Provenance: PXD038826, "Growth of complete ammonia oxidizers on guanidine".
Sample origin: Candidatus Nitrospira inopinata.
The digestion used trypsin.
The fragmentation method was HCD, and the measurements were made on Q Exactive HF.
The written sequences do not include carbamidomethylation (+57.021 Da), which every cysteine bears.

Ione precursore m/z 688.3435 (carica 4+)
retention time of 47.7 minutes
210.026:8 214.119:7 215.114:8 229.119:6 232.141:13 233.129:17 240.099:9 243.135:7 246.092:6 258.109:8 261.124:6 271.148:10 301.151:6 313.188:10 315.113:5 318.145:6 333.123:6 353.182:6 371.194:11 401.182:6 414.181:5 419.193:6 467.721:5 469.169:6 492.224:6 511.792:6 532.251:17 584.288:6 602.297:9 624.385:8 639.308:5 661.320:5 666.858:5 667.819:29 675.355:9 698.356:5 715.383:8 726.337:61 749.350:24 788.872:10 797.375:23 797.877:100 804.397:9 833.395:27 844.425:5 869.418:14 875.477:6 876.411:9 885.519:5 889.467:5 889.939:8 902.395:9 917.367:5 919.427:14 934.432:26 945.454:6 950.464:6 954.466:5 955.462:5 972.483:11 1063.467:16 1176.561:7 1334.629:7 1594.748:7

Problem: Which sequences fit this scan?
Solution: AVMNSVIEQLAPYGTIEHAPHMEGR
Certainty: 99%

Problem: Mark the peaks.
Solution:
- 232.141: y2
- 492.224: y4
- 726.337: y6
- 797.375: y7
- 934.432: y8
- 467.721: y8^2+
- 1063.467: y9
- 1176.561: y10
- 639.308: y11^2+
- 1334.629: y12
- 667.819: y12^2+
- 749.350: y13^2+
- 1594.748: y14
- 797.877: y14^2+
- 833.395: y15^2+
- 889.939: y16^2+
- 602.297: b6
- 715.383: b7
- 844.425: b8
- 972.483: b9
- 215.114: y2-17
- 788.872: y14-18^2+
- 945.454: y17-17^2+
- 584.288: b6-18
- 698.356: b7-17
- 954.466: b9-18
- 955.462: b9-17
- 233.129: internal PY-28
- 240.099: internal EQ-18
- 243.135: internal IE
- 246.092: internal MN
- 258.109: internal EQ
- 261.124: internal PY
- 301.151: internal NSV
- 313.188: internal QLA
- 315.113: internal MNS-18
- 318.145: internal PYG
- 333.123: internal MNS
- 353.182: internal IEQ-18
- 371.194: internal IEQ
- 419.193: internal PYGT
- 661.320: internal PYGTIE

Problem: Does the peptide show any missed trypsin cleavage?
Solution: Zero missed sites.

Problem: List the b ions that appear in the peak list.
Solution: b6, b7, b8 and b9.

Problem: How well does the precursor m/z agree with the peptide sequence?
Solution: Referenced to the computed m/z of 688.3402, the error is +4.8 ppm.